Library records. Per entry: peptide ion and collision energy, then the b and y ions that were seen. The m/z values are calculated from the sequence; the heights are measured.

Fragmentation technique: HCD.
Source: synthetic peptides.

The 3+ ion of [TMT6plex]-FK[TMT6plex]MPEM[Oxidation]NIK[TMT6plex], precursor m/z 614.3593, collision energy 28
mz[367.752] = 41.9 <b2^2+>
mz[376.276] = 83.9 <y1>
mz[377.239] = 16.1 <b1>
mz[433.272] = 100.0 <b3^2+>
mz[481.799] = 6.5 <b4^2+>
mz[488.770] = 19.4 <y6^2+>
mz[489.360] = 22.6 <y2>
mz[546.320] = 96.8 <b5^2+>
mz[603.403] = 35.5 <y3>
mz[619.838] = 32.3 <b6^2+>
mz[676.859] = 29.0 <b7^2+>
mz[732.920] = 12.9 <y8^2+>
mz[733.401] = 22.6 <b8^2+>
mz[750.438] = 9.7 <y4>
mz[865.537] = 9.7 <b3>

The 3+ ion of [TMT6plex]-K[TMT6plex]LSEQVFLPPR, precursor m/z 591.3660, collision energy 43
mz[175.119] = 27.0 <y1>
mz[272.172] = 9.0 <y2>
mz[294.218] = 14.0 <b1^2+>
mz[350.760] = 9.0 <b2^2+>
mz[369.224] = 40.0 <y3>
mz[394.276] = 12.0 <b3^2+>
mz[458.797] = 35.0 <b4^2+>
mz[482.309] = 11.0 <y4>
mz[522.826] = 100.0 <b5^2+>
mz[572.361] = 53.0 <b6^2+>
mz[587.428] = 5.0 <b1>
mz[629.377] = 16.0 <y5>
mz[645.895] = 19.0 <b7^2+>
mz[700.512] = 1.0 <b2>
mz[702.437] = 2.0 <b8^2+>
mz[728.445] = 7.0 <y6>
mz[787.544] = 2.0 <b3>
mz[856.504] = 6.0 <y7>
mz[916.587] = 4.0 <b4>
mz[985.547] = 3.0 <y8>
mz[1044.645] = 5.0 <b5>
mz[1072.579] = 5.0 <y9>
mz[1143.714] = 2.0 <b6>
mz[1185.663] = 4.0 <y10>
mz[1290.782] = 1.0 <b7>

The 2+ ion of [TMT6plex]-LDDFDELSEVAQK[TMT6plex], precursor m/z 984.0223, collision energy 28
mz[343.254] = 28.0 <b1>
mz[376.276] = 52.0 <y1>
mz[458.281] = 59.0 <b2>
mz[504.334] = 33.0 <y2>
mz[573.308] = 100.0 <b3>
mz[575.371] = 48.0 <y3>
mz[674.440] = 25.0 <y4>
mz[720.377] = 10.0 <b4>
mz[803.482] = 10.0 <y5>
mz[835.404] = 59.0 <b5>
mz[890.514] = 24.0 <y6>
mz[964.446] = 22.0 <b6>
mz[1003.599] = 15.0 <y7>
mz[1077.530] = 15.0 <b7>
mz[1132.641] = 33.0 <y8>
mz[1164.562] = 6.0 <b8>
mz[1247.668] = 6.0 <y9>
mz[1293.605] = 12.0 <b9>
mz[1392.673] = 12.0 <b10>
mz[1394.736] = 24.0 <y10>
mz[1463.710] = 7.0 <b11>
mz[1509.763] = 9.0 <y11>
mz[1591.769] = 4.0 <b12>

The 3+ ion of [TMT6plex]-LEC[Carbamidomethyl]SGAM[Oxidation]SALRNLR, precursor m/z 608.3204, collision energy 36
mz[175.119] = 94.2 <y1>
mz[279.677] = 2.9 <y4^2+>
mz[288.203] = 13.0 <y2>
mz[336.219] = 4.3 <y5^2+>
mz[343.254] = 34.8 <b1>
mz[371.738] = 43.5 <y6^2+>
mz[402.246] = 26.1 <y3>
mz[415.254] = 31.9 <y7^2+>
mz[472.297] = 47.8 <b2>
mz[524.290] = 7.2 <y9^2+>
mz[558.347] = 2.9 <y4>
mz[632.328] = 24.6 <b3>
mz[671.431] = 2.9 <y5>
mz[676.332] = 8.7 <y12^2+>
mz[711.358] = 7.2 <b11^2+>
mz[719.360] = 20.3 <b4>
mz[740.853] = 10.1 <y13^2+>
mz[742.468] = 2.9 <y6>
mz[768.379] = 15.9 <b12^2+>
mz[776.381] = 100.0 <b5>
mz[824.921] = 13.0 <b13^2+>
mz[829.500] = 4.3 <y7>
mz[847.418] = 87.0 <b6>
mz[994.453] = 2.9 <b7>

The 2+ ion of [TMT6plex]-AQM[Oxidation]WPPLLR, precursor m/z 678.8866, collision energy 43
mz[175.119] = 100.0 <y1>
mz[288.203] = 10.0 <y2>
mz[298.200] = 1.0 <y5^2+>
mz[301.207] = 64.0 <b1>
mz[429.266] = 77.0 <b2>
mz[498.340] = 15.0 <y4>
mz[576.301] = 22.0 <b3>
mz[595.393] = 49.0 <y5>
mz[762.381] = 10.0 <b4>
mz[781.472] = 14.0 <y6>

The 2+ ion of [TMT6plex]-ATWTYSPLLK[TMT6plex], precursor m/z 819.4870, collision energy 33
mz[301.207] = 45.0 <b1>
mz[376.276] = 77.0 <y1>
mz[402.255] = 52.0 <b2>
mz[489.360] = 25.0 <y2>
mz[588.334] = 36.0 <b3>
mz[602.444] = 8.0 <y3>
mz[689.382] = 47.0 <b4>
mz[699.497] = 100.0 <y4>
mz[786.529] = 62.0 <y5>
mz[852.445] = 47.0 <b5>
mz[939.477] = 63.0 <b6>
mz[949.592] = 46.0 <y6>
mz[1050.640] = 45.0 <y7>
mz[1149.614] = 20.0 <b8>
mz[1236.719] = 27.0 <y8>
mz[1262.698] = 21.0 <b9>
mz[1337.767] = 26.0 <y9>

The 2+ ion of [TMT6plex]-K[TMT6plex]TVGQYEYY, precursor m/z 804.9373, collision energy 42
mz[182.081] = 18.0 <y1>
mz[345.145] = 12.0 <y2>
mz[422.786] = 46.0 <b4^2+>
mz[486.816] = 100.0 <b5^2+>
mz[568.347] = 18.0 <b6^2+>
mz[587.428] = 19.0 <b1>
mz[632.869] = 11.0 <b7^2+>
mz[688.476] = 11.0 <b2>
mz[787.544] = 7.0 <b3>
mz[844.566] = 10.0 <b4>
mz[972.624] = 14.0 <b5>
mz[1135.688] = 3.0 <b6>
mz[1264.730] = 2.0 <b7>

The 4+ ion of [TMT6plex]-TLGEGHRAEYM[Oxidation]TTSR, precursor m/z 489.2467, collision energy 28
mz[175.119] = 20.0 <y1>
mz[182.103] = 1.0 <y3^2+>
mz[232.627] = 2.0 <y4^2+>
mz[262.151] = 27.0 <y2>
mz[306.145] = 3.0 <y5^2+>
mz[327.521] = 6.0 <b7^3+>
mz[331.218] = 26.0 <b1>
mz[351.200] = 4.0 <b8^3+>
mz[363.199] = 56.0 <y3>
mz[394.214] = 33.0 <b9^3+>
mz[412.727] = 3.0 <b6^2+>
mz[423.200] = 3.0 <y10^3+>
mz[442.207] = 4.0 <y11^3+>
mz[444.302] = 20.0 <b2>
mz[448.568] = 17.0 <b10^3+>
mz[464.246] = 94.0 <y4>
mz[490.777] = 9.0 <b7^2+>
mz[497.580] = 10.0 <b11^3+>
mz[501.323] = 45.0 <b3>
mz[526.296] = 7.0 <b8^2+>
mz[565.767] = 5.0 <y9^2+>
mz[590.817] = 100.0 <b9^2+>
mz[611.282] = 9.0 <y5>
mz[630.366] = 22.0 <b4>
mz[634.296] = 6.0 <y10^2+>
mz[662.807] = 11.0 <y11^2+>
mz[672.349] = 70.0 <b10^2+>
mz[687.387] = 12.0 <b5>
mz[727.328] = 2.0 <y12^2+>
mz[745.867] = 9.0 <b11^2+>
mz[755.839] = 3.0 <y13^2+>
mz[774.345] = 2.0 <y6>

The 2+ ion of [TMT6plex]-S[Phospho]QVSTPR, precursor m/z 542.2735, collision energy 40
mz[175.119] = 100.0 <y1>
mz[272.172] = 65.0 <y2>
mz[373.219] = 15.0 <y3>
mz[397.169] = 19.0 <b1>
mz[460.251] = 30.0 <y4>
mz[559.320] = 23.0 <y5>
mz[624.296] = 27.0 <b3>
mz[687.378] = 30.0 <y6>

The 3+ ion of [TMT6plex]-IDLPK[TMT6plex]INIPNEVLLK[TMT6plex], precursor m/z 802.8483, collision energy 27
mz[343.254] = 12.0 <b1>
mz[376.276] = 27.0 <y1>
mz[458.281] = 39.0 <b2>
mz[489.360] = 22.0 <y2>
mz[513.342] = 13.0 <b5^2+>
mz[521.329] = 9.0 <y7^2+>
mz[569.884] = 16.0 <b6^2+>
mz[571.365] = 15.0 <b3>
mz[577.871] = 2.0 <y8^2+>
mz[602.444] = 25.0 <y3>
mz[626.905] = 90.0 <b7^2+>
mz[683.447] = 100.0 <b8^2+>
mz[701.512] = 13.0 <y4>
mz[731.974] = 2.0 <b9^2+>
mz[788.995] = 6.0 <b10^2+>
mz[830.555] = 6.0 <y5>
mz[853.516] = 18.0 <b11^2+>
mz[903.050] = 14.0 <b12^2+>
mz[918.590] = 17.0 <y12^2+>
mz[944.598] = 5.0 <y6>
mz[959.593] = 11.0 <b13^2+>
mz[975.132] = 19.0 <y13^2+>
mz[1016.135] = 5.0 <b14^2+>
mz[1025.676] = 2.0 <b5>
mz[1032.645] = 8.0 <y14^2+>
mz[1041.651] = 60.0 <y7>
mz[1138.760] = 2.0 <b6>
mz[1154.735] = 4.0 <y8>
mz[1252.803] = 5.0 <b7>
mz[1268.778] = 5.0 <y9>
mz[1365.887] = 6.0 <b8>
mz[1381.862] = 2.0 <y10>

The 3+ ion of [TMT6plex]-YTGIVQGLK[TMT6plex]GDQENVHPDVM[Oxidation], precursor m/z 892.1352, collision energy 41
mz[166.053] = 47.0 <y1>
mz[265.122] = 54.0 <y2>
mz[380.149] = 7.0 <y3>
mz[393.234] = 41.0 <b1>
mz[477.201] = 51.0 <y4>
mz[494.281] = 20.0 <b2>
mz[551.303] = 55.0 <b3>
mz[614.260] = 4.0 <y5>
mz[664.387] = 96.0 <b4>
mz[709.942] = 37.0 <b9^2+>
mz[738.453] = 7.0 <b10^2+>
mz[763.455] = 50.0 <b5>
mz[795.966] = 80.0 <b11^2+>
mz[859.996] = 22.0 <b12^2+>
mz[891.514] = 23.0 <b6>
mz[924.517] = 43.0 <b13^2+>
mz[948.535] = 17.0 <b7>
mz[981.538] = 100.0 <b14^2+>
mz[1031.073] = 14.0 <b15^2+>
mz[1061.619] = 7.0 <b8>

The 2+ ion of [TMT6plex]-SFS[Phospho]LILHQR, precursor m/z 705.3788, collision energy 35
mz[175.119] = 100.0 <y1>
mz[303.178] = 35.0 <y2>
mz[317.202] = 70.0 <b1>
mz[440.236] = 40.0 <y3>
mz[464.271] = 36.0 <b2>
mz[553.320] = 70.0 <y4>
mz[666.405] = 38.0 <y5>
mz[857.437] = 15.0 <b5>
mz[970.521] = 11.0 <b6>
mz[1235.639] = 9.0 <b8>

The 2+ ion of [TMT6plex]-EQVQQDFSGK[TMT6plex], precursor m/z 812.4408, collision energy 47
mz[359.213] = 100.0 <b1>
mz[376.276] = 7.0 <y1>
mz[433.297] = 19.0 <y2>
mz[487.271] = 98.0 <b2>
mz[520.329] = 16.0 <y3>
mz[586.340] = 21.0 <b3>
mz[667.398] = 15.0 <y4>
mz[714.398] = 13.0 <b4>
mz[782.425] = 6.0 <y5>
mz[842.457] = 3.0 <b5>
mz[910.483] = 2.0 <y6>
mz[957.484] = 10.0 <b6>
mz[1038.542] = 1.0 <y7>

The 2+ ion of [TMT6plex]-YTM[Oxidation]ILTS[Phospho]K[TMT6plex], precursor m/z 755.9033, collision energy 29
mz[376.276] = 100.0 <y1>
mz[393.234] = 83.0 <b1>
mz[494.281] = 40.0 <b2>
mz[543.274] = 9.0 <y2>
mz[641.317] = 23.0 <b3>
mz[754.401] = 25.0 <b4>
mz[757.406] = 9.0 <y4>
mz[867.485] = 29.0 <b5>
mz[870.490] = 5.0 <y5>
mz[968.532] = 8.0 <b6>